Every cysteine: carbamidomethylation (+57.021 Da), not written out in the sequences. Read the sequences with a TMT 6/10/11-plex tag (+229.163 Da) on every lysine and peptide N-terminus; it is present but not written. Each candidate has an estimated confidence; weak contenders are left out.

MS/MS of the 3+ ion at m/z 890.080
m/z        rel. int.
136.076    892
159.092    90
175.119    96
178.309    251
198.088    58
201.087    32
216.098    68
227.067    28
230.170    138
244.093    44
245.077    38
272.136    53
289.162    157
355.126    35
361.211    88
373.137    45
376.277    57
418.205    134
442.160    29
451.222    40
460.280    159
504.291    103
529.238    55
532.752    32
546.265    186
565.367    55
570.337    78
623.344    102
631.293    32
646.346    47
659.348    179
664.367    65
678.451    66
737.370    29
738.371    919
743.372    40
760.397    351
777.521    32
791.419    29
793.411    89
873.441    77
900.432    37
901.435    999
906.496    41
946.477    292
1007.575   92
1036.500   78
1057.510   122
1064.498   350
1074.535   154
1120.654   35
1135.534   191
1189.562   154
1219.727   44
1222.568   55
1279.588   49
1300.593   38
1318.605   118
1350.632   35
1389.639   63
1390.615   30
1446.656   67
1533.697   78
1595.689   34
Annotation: 175.12 is y1 +R, 289.16 is y2 +N, 418.21 is y3 +E, 546.27 is y4 +Q, 659.35 is y5 +L, 760.40 is y6 +T, 946.48 is y7 +W, 1074.54 is y8 +Q, 1189.56 is y9 +D, 1318.61 is y10 +E, 1389.64 is y11 +A, 1446.66 is y12 +G, 1533.70 is y13 +S, 361.21 is b1 +M, 460.28 is b2 +V, 623.34 is b3 +Y, 738.37 is b4 +D, 901.44 is b5 +Y, 1064.50 is b6 +Y, 1135.53 is b7 +A, 1222.57 is b8 +S, 1279.59 is b9 +G, 1350.63 is b10 +A, 272.14 is y2-NH3, 529.24 is y4-NH3, 743.37 is y6-NH3, 1057.51 is y8-NH3, 1300.59 is y10-H2O, 873.44 is a5, 1036.50 is a6, 198.09 is ASG-H2O internal, 201.09 is AE internal, 216.10 is ASG internal, 227.07 is ED-H2O internal, 244.09 is DQ internal, 245.08 is ED internal, 355.13 is EDQ-H2O internal, 373.14 is EDQ internal, 442.16 is YDY internal, 136.08 is Y immonium, 159.09 is W immonium, 230.17 is intact tag
What it could be:
1. MVYDYYASGAEDQWTLQENR	0.99
Modifications: only the fixed ones
Calculated mass: 2667.2114 Da
Explained intensity: 84%
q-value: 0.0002
Residues the ladder does not order: none

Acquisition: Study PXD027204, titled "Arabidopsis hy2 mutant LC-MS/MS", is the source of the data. The sample is from Arabidopsis thaliana. Sample conditions: strain: Col-4; material: seedlings; genotype: wild type; medium: half-strength Murashige and Skoog, 1% sucrose, agar; fraction: 5. Digestion was done with trypsin. Instrument and fragmentation method: Orbitrap Fusion Lumos, HCD.